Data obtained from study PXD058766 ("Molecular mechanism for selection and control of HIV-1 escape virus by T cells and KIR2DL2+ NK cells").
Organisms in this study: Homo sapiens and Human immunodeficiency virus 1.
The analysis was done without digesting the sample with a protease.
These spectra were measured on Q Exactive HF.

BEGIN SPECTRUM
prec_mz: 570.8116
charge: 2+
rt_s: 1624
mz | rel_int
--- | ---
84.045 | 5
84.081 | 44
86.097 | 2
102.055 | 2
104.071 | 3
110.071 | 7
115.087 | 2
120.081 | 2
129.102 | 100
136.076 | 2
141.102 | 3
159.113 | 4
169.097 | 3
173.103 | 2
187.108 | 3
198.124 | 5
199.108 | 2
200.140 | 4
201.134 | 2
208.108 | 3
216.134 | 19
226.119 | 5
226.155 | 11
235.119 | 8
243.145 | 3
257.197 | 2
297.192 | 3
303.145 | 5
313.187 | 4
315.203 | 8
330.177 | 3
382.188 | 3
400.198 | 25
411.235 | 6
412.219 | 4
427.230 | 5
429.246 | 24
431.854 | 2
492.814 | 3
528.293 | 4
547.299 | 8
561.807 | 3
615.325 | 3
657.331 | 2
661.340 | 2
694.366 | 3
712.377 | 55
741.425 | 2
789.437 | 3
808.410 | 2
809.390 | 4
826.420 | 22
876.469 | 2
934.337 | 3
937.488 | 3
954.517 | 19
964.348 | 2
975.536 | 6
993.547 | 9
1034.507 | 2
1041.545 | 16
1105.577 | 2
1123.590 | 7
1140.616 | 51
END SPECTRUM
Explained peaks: y2 +HF at 303.145; y3 +P at 400.198; y4 +K at 528.293; y5 +S at 615.325; y6 +P at 712.377; y7 +N at 826.420; y8 +K at 954.517; y9 +S at 1041.545; b2 +VS at 187.108; b3 +K at 315.203; b4 +N at 429.246; b7 +PSK at 741.425; b9 +PH at 975.536; y3-H2O at 382.188; y6-H2O at 694.366; y7-H2O at 808.410; y7-NH3 at 809.390; y8-NH3 at 937.488; b2-H2O at 169.097; b3-H2O at 297.192; b4-H2O at 411.235; b4-NH3 at 412.219; a2 at 159.113; parent-H2O²⁺ at 561.807; parent at 1140.616; int SK-H2O at 198.124; int SK at 216.134; int KP at 226.155; int PH at 235.119; int KN at 243.145; int PSK at 313.187; int SKN at 330.177; int SKNP at 427.230; int PSKPH at 547.299; imm K-NH3 at 84.081; imm H at 110.071; imm F at 120.081
Rank 1: VSKNPSKPHF - 0.99
PTMs: none | Formula: C52H81N15O14 | Mass error: -0.1 ppm | Intensity explained: 69% | Source protein: Exportin-2 (CSE1L, P55060) | Residues: 605-614 | Measured neutral mass: 1139.609 Da | Residues the ladder does not order: none